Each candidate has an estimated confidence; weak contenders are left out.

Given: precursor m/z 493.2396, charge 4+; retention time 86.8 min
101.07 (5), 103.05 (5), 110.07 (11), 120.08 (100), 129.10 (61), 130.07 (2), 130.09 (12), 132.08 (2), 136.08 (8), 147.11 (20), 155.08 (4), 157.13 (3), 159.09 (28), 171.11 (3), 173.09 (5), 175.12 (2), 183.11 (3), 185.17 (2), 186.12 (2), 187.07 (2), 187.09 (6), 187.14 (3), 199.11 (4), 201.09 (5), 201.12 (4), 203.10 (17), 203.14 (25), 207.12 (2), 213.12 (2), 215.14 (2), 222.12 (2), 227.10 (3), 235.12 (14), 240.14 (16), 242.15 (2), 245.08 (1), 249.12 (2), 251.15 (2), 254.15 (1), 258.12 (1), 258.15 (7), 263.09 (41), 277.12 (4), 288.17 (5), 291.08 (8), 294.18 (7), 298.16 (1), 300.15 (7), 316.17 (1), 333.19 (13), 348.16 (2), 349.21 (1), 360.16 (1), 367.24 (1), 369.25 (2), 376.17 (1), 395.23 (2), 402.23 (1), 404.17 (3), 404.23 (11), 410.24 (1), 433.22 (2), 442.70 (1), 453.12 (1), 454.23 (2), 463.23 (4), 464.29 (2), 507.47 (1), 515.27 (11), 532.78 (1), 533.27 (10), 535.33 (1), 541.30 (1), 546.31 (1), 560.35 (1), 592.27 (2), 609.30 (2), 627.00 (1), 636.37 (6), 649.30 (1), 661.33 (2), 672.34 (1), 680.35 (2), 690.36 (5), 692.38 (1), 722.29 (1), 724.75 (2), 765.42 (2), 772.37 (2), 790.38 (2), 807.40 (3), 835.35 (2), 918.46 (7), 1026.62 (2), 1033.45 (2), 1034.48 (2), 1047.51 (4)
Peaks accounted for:
y1 +K: 147.11
y2 +W: 333.19
y3 +A: 404.23
y4 +E: 533.27
y5 +F: 680.35
b2 +KE: 258.15
b6: 690.36
b7 2+ +I: 402.23
b8 +D: 918.46
b9 +E: 1047.51
y1-H2O: 129.10
y1-NH3: 130.09
y2-NH3: 316.17
y4-H2O: 515.27
y8-H2O: 1034.48
b2-H2O: 240.14
b6-H2O: 672.34
int(PT-CO): 171.11
int(PT): 199.11
int(PH-CO): 207.12
int(EP): 227.10
int(PH): 235.12
int(DE): 245.08
int(FE-CO): 249.12
int(HI): 251.15
int(AW): 258.12
int(FE): 277.12
int(PTPH): 433.22
int(PHID): 463.23
int(PHIDE): 592.27
int(PTPHID): 661.33
immonium Q: 101.07
immonium H: 110.07
immonium F: 120.08
immonium W: 159.09
Top hit: KEPTPHIDEQDFEAWK
Est. probability: 99%
Other possibilities: none
PTMs: none
Mass error: +3.8 ppm
Share of listed intensity explained: 62%
Backbone bonds with an ion: 10 of 15
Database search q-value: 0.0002
Precursor neutral mass: 1968.929 Da
Probable second peptide in the scan: EAVIADLETAGLFK, charge 3, m/z 492.94; its peaks: b2 201.09, y2 294.18, b3 300.15, y4 464.29, y6 636.37, y7 765.42

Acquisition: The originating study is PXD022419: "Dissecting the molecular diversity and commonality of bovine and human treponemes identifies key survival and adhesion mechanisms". Conditions of this sample: organism: Treponema sp. T19; material: cell pellet. Digestion protease: trypsin. The mass spectrometer was Q Exactive.